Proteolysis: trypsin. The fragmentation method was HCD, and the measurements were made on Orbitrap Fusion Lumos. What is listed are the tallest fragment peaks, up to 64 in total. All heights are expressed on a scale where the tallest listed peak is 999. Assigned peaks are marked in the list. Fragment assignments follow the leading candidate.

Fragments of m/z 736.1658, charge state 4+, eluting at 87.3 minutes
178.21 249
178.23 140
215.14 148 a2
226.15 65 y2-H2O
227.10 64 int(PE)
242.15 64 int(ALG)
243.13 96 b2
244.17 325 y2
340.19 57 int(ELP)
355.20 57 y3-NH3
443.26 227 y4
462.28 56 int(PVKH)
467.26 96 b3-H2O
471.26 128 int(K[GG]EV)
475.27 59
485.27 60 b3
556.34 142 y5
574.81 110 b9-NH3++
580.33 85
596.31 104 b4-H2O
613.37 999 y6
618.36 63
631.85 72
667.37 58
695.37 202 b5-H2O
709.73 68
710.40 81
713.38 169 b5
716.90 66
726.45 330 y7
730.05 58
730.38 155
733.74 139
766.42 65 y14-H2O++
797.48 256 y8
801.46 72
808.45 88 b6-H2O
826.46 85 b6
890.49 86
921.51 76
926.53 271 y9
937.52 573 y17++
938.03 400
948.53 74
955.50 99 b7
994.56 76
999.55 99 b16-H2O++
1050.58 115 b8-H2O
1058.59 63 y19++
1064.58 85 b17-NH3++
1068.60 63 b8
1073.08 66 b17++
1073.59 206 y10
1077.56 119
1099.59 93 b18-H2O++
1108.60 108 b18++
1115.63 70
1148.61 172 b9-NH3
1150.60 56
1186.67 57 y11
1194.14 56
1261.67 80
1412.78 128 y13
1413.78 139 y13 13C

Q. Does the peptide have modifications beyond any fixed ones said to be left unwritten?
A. Yes. Present: a diglycine remnant of ubiquitin on K3.

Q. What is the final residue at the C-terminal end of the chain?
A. K = lysine.

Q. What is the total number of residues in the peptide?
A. The peptide is 25 residues long.

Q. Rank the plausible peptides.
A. EIK[GG]EVIELPVKHPELFEALGIAQPK - 0.99

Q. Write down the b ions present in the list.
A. b2, b3, b5, b6, b7, b8, b17 and b18.

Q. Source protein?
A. 26S proteasome regulatory subunit 8 (PSMC5, P62195), residues 160 to 184.

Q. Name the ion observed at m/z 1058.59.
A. The ion y19++ accounts for m/z 1058.59: the last 19 residues (ELPVKHPELFEALGIAQPK), charge 2+.

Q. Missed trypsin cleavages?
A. Missed sites: 1, after K11.